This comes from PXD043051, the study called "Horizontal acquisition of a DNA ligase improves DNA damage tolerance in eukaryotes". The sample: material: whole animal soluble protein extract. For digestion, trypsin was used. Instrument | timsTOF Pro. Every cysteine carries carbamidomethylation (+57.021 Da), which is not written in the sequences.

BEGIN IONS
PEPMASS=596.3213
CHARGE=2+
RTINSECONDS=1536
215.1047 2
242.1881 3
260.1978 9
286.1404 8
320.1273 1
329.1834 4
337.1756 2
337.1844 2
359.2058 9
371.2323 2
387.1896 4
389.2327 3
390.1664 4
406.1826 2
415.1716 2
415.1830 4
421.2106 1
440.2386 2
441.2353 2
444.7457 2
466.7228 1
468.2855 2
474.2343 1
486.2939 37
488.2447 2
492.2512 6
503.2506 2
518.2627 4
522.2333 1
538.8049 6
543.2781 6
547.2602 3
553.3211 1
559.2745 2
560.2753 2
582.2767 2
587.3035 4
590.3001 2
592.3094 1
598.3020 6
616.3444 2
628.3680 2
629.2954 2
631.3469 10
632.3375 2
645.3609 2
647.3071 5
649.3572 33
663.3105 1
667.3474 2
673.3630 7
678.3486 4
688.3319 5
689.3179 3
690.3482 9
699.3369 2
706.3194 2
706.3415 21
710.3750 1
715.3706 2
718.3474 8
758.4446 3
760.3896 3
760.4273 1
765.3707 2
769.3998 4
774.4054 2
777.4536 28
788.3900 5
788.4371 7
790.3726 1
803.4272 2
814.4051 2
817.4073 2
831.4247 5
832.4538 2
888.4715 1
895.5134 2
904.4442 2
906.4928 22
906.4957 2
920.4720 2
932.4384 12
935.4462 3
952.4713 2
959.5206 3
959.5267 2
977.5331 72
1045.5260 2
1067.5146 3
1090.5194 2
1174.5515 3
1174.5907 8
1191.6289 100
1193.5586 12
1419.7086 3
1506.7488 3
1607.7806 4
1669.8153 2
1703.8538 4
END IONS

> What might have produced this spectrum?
{"DVAEKYPEIK": 0.99}

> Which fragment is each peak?
y2: 260.1978
y4: 486.2939
y5: 649.3572
y6: 777.4536
y7: 906.4928
y8: 977.5331
y9²⁺: 538.8049
b2: 215.1047
b3: 286.1404
b4: 415.1830
b5: 543.2781
b6: 706.3415
b8: 932.4384
b8²⁺: 466.7228
b9: 1045.5260
y2-H2O: 242.1881
y3-H2O: 371.2323
y4-H2O: 468.2855
y5-H2O: 631.3469
y6-NH3: 760.4273
y7-H2O²⁺: 444.7457
y8-H2O: 959.5206
b6-H2O: 688.3319
b6-NH3: 689.3179
a4: 387.1896
a6: 678.3486
a8: 904.4442
parent: 1191.6289
int AEK: 329.1834
int YPE: 390.1664
int EKY: 421.2106
int YPEI: 503.2506
int EKYP: 518.2627

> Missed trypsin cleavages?
1 missed: after K5.

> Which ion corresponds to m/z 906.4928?
m/z 906.4928 is y7: the last 7 residues (EKYPEIK), charge 1+.

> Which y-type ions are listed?
y2, y4, y5, y6, y7, y8 and y9.